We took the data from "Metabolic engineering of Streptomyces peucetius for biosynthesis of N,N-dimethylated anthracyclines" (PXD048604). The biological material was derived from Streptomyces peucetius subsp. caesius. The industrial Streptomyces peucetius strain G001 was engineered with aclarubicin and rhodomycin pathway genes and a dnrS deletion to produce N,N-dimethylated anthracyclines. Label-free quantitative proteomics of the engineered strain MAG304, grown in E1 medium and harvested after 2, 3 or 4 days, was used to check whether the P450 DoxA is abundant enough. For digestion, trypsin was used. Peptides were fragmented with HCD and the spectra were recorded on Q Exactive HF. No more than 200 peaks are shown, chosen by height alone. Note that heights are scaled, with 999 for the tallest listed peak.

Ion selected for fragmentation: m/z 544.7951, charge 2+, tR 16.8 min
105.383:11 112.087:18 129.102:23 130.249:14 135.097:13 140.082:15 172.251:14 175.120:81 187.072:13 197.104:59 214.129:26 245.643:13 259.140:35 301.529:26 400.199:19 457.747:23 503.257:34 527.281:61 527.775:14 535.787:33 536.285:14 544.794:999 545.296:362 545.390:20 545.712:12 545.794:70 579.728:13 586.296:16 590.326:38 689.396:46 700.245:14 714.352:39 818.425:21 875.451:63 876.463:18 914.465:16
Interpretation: GRGEVSQVTR
Estimated confidence: 99%
Formula: C43H77N17O16
Mass error: +2.0 ppm
Bonds covered: 7 of 9
Taxon: Streptomyces peucetius
Fragment matches: 112.09: immonium R-NH3, 175.12: y(1), 187.07: int(GE), 197.10: b(2)-NH3, 214.13: b(2), 259.14: y(2)-NH3, 400.20: b(4), 457.75: b(9)^2+, 535.79: prec-H2O^2+, 536.29: prec-H2O^2+ M+1, 544.79: prec^2+, 545.30: prec^2+ M+1, 545.79: prec^2+ M+2, 586.30: b(6), 590.33: y(5), 689.40: y(6), 714.35: b(7), 818.43: y(7), 875.45: y(8), 914.47: b(9)